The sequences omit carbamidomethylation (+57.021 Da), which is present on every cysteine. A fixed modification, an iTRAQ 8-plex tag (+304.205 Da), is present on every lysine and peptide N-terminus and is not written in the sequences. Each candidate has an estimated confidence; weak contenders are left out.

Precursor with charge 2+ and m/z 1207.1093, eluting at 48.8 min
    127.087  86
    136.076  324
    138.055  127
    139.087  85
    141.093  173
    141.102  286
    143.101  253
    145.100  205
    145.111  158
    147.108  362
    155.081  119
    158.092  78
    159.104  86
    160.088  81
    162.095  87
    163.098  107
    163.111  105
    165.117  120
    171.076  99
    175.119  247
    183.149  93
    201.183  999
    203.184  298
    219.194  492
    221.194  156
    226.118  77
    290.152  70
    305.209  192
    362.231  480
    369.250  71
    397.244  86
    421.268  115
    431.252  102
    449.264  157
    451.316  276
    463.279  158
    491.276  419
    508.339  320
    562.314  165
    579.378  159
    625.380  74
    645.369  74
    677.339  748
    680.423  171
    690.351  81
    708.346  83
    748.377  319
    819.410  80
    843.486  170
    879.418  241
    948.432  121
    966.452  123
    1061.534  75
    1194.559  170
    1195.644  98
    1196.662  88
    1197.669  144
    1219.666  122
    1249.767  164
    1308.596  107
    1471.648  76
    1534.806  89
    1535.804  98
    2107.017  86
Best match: GEADAMSLDGGYVYTAGK
Estimated confidence: 99%
Error: -2.2 ppm
Explained intensity: 42%
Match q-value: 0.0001
Observed mass: 2412.204 Da
Residues the ladder does not order: L8-D9
Fragment matches: imm Y 136.08; b(1)+ 362.23; y(1)+ 451.32; a(2)+ 463.28; b(2)+ 491.28; y(2)+ 508.34; b(3)+ 562.31; y(3)+ 579.38; b(4)+ 677.34; y(4)+ 680.42; b(5)+ 748.38; y(5)+ 843.49; b(6)+ 879.42; b(7)-H2O+ 948.43; b(7)+ 966.45; b(8)-H2O+ 1061.53; b(9)+ 1194.56; y(9)+ 1219.67; b(11)+ 1308.60; b(12)+ 1471.65; y(12)+ 1534.81; y(12)+ 13C 1535.80

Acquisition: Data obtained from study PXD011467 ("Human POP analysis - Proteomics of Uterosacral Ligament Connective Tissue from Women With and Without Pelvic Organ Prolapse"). This sample is of Homo sapiens origin. The sample: material: uterosacral ligament connective tissue. The digesting enzyme was trypsin. The mass spectrometer was Q Exactive.